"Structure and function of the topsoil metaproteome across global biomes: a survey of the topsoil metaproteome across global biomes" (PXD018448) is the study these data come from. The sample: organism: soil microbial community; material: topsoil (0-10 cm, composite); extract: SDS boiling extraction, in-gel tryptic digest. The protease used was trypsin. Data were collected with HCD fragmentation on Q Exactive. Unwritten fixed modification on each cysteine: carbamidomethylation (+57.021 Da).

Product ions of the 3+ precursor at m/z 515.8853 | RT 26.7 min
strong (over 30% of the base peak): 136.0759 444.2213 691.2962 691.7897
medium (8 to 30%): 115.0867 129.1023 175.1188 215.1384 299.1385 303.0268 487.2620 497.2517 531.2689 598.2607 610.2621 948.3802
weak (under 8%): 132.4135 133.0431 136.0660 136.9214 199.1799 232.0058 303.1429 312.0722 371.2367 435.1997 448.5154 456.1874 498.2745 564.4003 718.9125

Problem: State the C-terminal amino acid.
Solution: That is valine (V).

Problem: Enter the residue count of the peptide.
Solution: The peptide is 11 residues long.

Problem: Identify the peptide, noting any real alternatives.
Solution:
#1 YYRDPCCCRPV (0.99)

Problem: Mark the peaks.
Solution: 133.0431 [imm. C(cam)]; 136.0759 [imm. Y]; 215.1384 [y2]; 299.1385 [a2]; 371.2367 [y3]; 435.1997 [int. YRD]; 531.2689 [y4]; 598.2607 [b4]; 610.2621 [y9++]; 691.2962 [y5]; 691.7897 [y10++]; 948.3802 [y7]

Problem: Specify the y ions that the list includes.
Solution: y2, y3, y4, y5, y7, y9 and y10.